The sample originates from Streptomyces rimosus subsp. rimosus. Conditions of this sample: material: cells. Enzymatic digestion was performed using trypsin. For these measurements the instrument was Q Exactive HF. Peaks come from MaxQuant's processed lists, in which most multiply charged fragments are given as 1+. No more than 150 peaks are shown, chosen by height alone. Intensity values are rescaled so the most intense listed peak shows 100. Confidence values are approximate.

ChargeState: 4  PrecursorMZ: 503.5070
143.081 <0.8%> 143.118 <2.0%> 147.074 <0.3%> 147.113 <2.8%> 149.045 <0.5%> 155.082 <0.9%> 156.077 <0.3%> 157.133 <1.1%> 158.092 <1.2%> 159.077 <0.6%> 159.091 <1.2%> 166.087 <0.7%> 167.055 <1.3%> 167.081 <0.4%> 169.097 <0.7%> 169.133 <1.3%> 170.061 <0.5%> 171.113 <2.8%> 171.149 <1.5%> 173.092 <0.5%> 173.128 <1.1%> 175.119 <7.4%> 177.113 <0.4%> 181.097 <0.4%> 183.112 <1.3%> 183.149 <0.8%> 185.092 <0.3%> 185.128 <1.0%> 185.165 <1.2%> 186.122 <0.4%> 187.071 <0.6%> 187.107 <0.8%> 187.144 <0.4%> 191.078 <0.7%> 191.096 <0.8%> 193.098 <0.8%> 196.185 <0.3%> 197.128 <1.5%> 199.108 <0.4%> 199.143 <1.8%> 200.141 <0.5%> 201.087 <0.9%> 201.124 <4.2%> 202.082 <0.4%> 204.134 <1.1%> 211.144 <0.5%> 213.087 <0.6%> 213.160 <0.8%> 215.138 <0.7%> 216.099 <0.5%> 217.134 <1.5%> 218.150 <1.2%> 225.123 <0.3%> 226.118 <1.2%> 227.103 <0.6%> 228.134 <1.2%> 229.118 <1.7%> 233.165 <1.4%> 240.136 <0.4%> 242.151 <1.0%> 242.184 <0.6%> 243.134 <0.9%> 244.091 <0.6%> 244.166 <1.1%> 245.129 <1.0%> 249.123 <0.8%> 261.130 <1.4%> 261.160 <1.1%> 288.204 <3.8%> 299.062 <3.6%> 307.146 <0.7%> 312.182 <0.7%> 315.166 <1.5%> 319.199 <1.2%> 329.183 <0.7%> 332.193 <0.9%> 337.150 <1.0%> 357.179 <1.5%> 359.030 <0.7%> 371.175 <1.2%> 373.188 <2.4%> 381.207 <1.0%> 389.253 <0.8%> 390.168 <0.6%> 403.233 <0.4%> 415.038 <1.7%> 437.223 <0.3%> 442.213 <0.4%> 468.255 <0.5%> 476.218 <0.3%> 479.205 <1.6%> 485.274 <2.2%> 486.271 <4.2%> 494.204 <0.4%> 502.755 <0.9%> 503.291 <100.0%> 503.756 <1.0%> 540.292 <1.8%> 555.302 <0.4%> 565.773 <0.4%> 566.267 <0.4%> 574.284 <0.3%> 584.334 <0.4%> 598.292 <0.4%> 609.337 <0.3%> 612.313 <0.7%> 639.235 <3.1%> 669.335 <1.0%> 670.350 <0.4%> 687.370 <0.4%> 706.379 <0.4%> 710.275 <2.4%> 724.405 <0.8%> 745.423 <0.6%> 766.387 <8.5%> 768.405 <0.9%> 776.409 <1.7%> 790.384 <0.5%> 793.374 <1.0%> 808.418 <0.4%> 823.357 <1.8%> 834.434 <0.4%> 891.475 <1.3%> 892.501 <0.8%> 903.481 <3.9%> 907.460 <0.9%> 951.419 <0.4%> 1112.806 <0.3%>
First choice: AGVPC(cam)LAVLSGGYPEHDLR
Match probability: 90%
Alternative assignments: none
Mods: carbamidomethylation on C5
Formula: C88H139N25O27S
Calculated monoisotopic mass: 2009.9993 Da
Precursor mass error: -0.2 ppm
Explained intensity: 11%
Protein match: Phosphoglycolate phosphatase (gph1, A0ABY3YVZ8)
Protein positions: 178-196
Protein's organism: Streptomyces rimosus
Order taken from the database: A1-V3, P4-A7, S10-Y13, P14-E15
Assignments: 766.387: y6 | 175.119: y1 | 288.204: y2 | 540.292: y4 | 228.134: b3 | 158.092: y1-17 | 669.335: b7 | 768.405: b8 | 200.141: a3 | 403.233: y3 | 565.773: y10^2+